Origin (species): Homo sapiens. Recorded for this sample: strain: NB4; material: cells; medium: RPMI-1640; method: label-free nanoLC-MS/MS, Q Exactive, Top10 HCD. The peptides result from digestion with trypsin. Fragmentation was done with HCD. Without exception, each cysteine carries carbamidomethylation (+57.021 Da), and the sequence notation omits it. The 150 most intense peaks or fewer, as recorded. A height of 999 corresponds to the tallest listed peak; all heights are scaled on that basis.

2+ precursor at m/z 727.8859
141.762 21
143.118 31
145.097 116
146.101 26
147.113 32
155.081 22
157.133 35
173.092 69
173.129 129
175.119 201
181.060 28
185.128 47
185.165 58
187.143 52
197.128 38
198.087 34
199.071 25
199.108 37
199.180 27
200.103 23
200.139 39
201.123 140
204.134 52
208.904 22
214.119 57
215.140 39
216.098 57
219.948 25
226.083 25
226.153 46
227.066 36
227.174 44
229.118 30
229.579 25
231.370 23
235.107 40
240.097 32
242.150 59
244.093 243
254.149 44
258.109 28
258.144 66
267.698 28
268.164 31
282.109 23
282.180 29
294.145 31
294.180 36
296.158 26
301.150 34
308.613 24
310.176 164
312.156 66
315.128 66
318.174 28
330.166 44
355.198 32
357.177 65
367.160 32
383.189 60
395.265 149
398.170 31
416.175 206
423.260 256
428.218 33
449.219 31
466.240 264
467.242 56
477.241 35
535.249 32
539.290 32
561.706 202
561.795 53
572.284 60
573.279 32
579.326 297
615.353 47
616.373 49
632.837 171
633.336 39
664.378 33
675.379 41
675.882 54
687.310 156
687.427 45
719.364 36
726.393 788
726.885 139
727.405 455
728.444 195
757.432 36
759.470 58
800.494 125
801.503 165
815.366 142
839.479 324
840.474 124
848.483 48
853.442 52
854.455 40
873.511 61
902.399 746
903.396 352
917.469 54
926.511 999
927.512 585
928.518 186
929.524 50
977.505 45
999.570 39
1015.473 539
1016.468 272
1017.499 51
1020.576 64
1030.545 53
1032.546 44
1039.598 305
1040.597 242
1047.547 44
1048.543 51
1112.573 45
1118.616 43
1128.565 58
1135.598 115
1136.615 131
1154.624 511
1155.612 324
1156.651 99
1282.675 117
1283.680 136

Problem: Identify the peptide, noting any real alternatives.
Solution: TAQN(+0.98)LSIFLGSFR
Probability correct: 0.99
Not ruled out: none close

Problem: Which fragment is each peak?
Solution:
145.10  a2
146.10  a2 iso1
155.08  b2-18
173.09  b2
175.12  y1
258.14  int. LGS
301.15  b3
315.13  int. AQN(+0.98)
357.18  int. QN(+0.98)L
398.17  b4-18
416.18  b4
449.22  y4-17
466.24  y4
467.24  y4 iso1
579.33  y5
632.84  y11-18(2+)
633.34  y11-18(2+) iso1
839.48  y7
926.51  y8
927.51  y8 iso1
928.52  y8 iso2
929.52  y8 iso3
1039.60  y9
1040.60  y9 iso1
1136.62  y10-18
1154.62  y10
1282.68  y11
1283.68  y11 iso1

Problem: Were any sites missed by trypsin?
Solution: None present.

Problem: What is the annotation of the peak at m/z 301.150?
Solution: Identity of m/z 301.150: b3 - the first 3 residues (TAQ), charge 1+.